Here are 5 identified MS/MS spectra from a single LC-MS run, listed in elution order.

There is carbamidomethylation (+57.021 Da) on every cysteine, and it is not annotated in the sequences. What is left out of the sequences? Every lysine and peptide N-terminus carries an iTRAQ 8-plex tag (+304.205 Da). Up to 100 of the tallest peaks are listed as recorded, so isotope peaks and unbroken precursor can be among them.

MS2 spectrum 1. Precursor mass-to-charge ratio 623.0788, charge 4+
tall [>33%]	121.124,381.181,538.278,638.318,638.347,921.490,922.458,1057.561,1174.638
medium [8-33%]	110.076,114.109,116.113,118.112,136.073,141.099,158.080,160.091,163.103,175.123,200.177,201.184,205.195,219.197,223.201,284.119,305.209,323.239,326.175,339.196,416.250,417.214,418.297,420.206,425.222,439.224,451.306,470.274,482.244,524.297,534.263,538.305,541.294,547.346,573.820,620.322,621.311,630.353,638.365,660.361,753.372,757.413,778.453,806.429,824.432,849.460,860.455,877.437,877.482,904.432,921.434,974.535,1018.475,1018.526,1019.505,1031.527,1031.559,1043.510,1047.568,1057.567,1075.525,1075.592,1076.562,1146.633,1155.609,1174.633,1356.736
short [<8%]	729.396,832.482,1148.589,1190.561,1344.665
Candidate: TRDEAPTVLSPPPADPAGHTR
Confidence: high
Precursor mass error: -4.7 ppm
Ion assignments: 175.12 [y1]; 541.29 [y5]; 638.35 [y6]; 753.37 [y7]; 1018.53 [y10]; 439.22 [y13(3+)]; 339.20 [b3(2+)]; 806.43 [b4]; 877.48 [b5]; 974.54 [b6]; 1075.59 [b7]; 538.28 [b7(2+)]; 1174.64 [b8]; 620.32 [y6-H2O]; 621.31 [y6-NH3]; 904.43 [y9-NH3]; 660.36 [b3-NH3]; 860.46 [b5-NH3]; 1057.56 [b7-H2O]; 1356.74 [b10-H2O]; 381.18 [internal PPAD]; 114.11 [reporter]; 116.11 [reporter]; 118.11 [reporter]

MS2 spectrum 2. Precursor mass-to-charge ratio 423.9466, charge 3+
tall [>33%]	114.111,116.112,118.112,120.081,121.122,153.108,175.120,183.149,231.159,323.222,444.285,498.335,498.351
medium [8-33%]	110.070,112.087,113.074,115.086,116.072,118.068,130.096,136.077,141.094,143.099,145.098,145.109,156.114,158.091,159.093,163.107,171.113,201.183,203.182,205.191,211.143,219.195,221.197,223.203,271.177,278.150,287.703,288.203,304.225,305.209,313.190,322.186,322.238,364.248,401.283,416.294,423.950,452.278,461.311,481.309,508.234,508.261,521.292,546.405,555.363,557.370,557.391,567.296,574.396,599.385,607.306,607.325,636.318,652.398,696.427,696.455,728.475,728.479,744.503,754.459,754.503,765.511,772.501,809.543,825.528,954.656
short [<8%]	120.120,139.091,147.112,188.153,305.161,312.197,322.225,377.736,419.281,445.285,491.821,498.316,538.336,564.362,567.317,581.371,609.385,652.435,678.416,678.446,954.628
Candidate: RLPTPLLR
Confidence: high
Precursor mass error: -4.4 ppm
Ion assignments: 175.12 [y1]; 288.20 [y2]; 401.28 [y3]; 498.34 [y4]; 599.39 [y5]; 696.43 [y6]; 461.31 [b1]; 231.16 [b1(2+)]; 574.40 [b2]; 287.70 [b2(2+)]; 772.50 [b4]; 491.82 [b6(2+)]; 158.09 [y1-NH3]; 271.18 [y2-NH3]; 481.31 [y4-NH3]; 581.37 [y5-H2O]; 678.42 [y6-H2O]; 557.37 [b2-NH3]; 546.41 [a2]; 744.50 [a4]; 423.95 [precursor(3+)]; 112.09 [imm. R-NH3]; 305.21 [intact tag]; 114.11 [reporter]; 116.11 [reporter]; 118.11 [reporter]; 120.12 [reporter]; 121.12 [reporter]

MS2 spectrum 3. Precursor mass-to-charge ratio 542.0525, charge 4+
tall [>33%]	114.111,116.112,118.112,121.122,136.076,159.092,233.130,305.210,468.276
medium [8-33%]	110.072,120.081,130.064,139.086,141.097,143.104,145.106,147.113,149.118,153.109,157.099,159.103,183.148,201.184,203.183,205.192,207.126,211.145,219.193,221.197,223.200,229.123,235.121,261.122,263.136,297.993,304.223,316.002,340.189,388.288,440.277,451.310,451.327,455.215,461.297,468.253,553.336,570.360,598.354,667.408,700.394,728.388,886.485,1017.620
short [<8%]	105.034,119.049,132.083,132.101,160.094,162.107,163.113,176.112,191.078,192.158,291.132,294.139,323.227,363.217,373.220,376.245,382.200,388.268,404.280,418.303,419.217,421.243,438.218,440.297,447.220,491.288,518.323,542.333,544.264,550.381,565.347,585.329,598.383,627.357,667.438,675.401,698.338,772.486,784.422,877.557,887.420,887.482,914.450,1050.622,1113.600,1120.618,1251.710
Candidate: YPYWPHKPIENL
Confidence: fairly high
Precursor mass error: -5.6 ppm
Ion assignments: 132.10 [y1]; 585.33 [y5]; 1017.62 [y6]; 1251.71 [y8]; 468.28 [b1]; 728.39 [b3]; 229.12 [y2-NH3]; 440.28 [a1]; 700.39 [a3]; 772.49 [internal KPIE]; 877.56 [internal PHKPI]; 110.07 [imm. H]; 136.08 [imm. Y]; 159.09 [imm. W]; 305.21 [intact tag]; 114.11 [reporter]; 116.11 [reporter]; 118.11 [reporter]; 121.12 [reporter]; 160.09 [imm. W 13C]

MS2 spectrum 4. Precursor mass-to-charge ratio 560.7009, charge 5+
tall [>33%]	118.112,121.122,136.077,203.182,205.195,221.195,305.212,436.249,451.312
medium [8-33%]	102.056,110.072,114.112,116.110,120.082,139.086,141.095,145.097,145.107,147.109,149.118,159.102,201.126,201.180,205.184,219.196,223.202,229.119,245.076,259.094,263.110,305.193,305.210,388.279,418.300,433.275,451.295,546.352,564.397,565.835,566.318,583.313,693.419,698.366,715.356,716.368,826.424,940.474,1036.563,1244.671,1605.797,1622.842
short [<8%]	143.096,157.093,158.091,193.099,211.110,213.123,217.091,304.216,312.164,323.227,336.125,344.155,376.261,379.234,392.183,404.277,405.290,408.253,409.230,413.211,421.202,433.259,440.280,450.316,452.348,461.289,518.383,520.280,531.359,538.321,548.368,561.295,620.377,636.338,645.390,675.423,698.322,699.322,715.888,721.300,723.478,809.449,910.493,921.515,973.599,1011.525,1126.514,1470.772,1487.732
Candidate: MFDKNADGYIDLDELK
Confidence: high
Precursor mass error: -8.8 ppm
Ion assignments: 451.31 [y1]; 564.40 [y2]; 461.29 [y5(2+)]; 1036.56 [y6]; 436.25 [b1]; 583.31 [b2]; 565.84 [b4(2+)]; 1244.67 [b5]; 715.89 [b7(2+)]; 1487.73 [b8]; 675.42 [y3-H2O]; 566.32 [y7-H2O(2+)]; 826.42 [y12-H2O(2+)]; 1470.77 [b8-NH3]; 408.25 [a1]; 136.08 [imm. Y]; 305.21 [intact tag]; 114.11 [reporter]; 116.11 [reporter]; 118.11 [reporter]; 121.12 [reporter]

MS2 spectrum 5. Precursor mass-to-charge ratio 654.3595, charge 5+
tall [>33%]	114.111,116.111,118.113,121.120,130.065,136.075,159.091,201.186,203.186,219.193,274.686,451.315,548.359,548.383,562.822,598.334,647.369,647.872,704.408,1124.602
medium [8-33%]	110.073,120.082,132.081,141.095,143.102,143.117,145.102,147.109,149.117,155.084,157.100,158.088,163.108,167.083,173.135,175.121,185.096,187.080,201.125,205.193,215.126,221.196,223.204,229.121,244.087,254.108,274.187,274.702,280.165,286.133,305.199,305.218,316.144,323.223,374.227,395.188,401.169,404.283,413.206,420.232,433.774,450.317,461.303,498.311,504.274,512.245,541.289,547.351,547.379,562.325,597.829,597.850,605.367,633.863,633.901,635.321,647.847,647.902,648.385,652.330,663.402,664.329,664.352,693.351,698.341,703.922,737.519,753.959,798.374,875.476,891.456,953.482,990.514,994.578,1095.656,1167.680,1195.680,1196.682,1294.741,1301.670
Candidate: KEEEAVLVGGEWSPSLDGLDPK
Confidence: high
Precursor mass error: -5.8 ppm
Ion assignments: 451.32 [y1]; 548.36 [y2]; 274.69 [y2(2+)]; 663.40 [y3]; 737.52 [b1]; 433.77 [b2(2+)]; 498.31 [b3(2+)]; 562.82 [b4(2+)]; 1195.68 [b5]; 598.33 [b5(2+)]; 1294.74 [b6]; 647.87 [b6(2+)]; 704.41 [b7(2+)]; 753.96 [b8(2+)]; 875.48 [b11(2+)]; 1167.68 [a5]; 159.09 [imm. W]; 114.11 [reporter]; 116.11 [reporter]; 118.11 [reporter]; 121.12 [reporter]; 1196.68 [b5 13C]

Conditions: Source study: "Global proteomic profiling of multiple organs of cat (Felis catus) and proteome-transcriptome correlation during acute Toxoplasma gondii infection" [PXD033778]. Sample from Felis catus. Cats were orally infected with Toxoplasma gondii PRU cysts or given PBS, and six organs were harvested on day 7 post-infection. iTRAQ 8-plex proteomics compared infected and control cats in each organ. Sample conditions: time: 7 days post-infection. The proteins had been digested by trypsin. Source instrument: TripleTOF 5600.